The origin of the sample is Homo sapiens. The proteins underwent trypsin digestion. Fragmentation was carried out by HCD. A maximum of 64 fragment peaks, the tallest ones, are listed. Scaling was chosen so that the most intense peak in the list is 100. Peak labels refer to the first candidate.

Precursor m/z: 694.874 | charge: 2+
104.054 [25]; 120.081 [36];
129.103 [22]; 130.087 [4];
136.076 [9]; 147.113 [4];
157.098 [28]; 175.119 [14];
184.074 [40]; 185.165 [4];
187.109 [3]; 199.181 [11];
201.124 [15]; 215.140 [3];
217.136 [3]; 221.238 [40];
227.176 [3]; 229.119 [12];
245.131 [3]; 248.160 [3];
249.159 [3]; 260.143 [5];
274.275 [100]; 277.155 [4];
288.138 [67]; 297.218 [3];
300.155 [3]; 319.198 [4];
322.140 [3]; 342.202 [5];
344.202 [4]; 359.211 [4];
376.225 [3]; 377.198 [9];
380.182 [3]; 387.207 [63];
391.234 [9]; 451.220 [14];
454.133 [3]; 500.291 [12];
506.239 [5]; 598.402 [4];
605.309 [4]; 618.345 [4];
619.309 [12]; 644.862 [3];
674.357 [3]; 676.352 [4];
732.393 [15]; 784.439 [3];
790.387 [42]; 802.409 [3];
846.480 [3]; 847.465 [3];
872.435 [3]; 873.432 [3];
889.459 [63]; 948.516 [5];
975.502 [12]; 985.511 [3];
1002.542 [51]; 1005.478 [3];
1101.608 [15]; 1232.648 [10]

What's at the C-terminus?
Arginine, written R.

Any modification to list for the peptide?
Yes (carbamylation on the N-terminus).

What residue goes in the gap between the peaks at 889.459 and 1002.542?
The observed gap, 113.083, agrees with the residue mass of leucine or isoleucine (L/I), 113.084.

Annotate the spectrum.
104.05 immonium M
129.10 a(1)
157.10 b(1)
175.12 y(1)
201.12 int VE-CO
229.12 int VE
260.14 a(2)
288.14 b(2)
300.16 int AVE
344.20 int MVL
359.21 a(3)
377.20 y(3)
387.21 b(3)
500.29 b(4)
506.24 y(4)
605.31 y(5)
676.35 y(6)
784.44 b(7)
790.39 y(7)
872.44 y(8)-NH3
873.43 y(8)-NH3 isotope
889.46 y(8)
985.51 y(9)-NH3
1002.54 y(9)
1101.61 y(10)
1232.65 y(11)

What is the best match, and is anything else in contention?
1. (+43.01)-LMVLVNAVEMAR, confident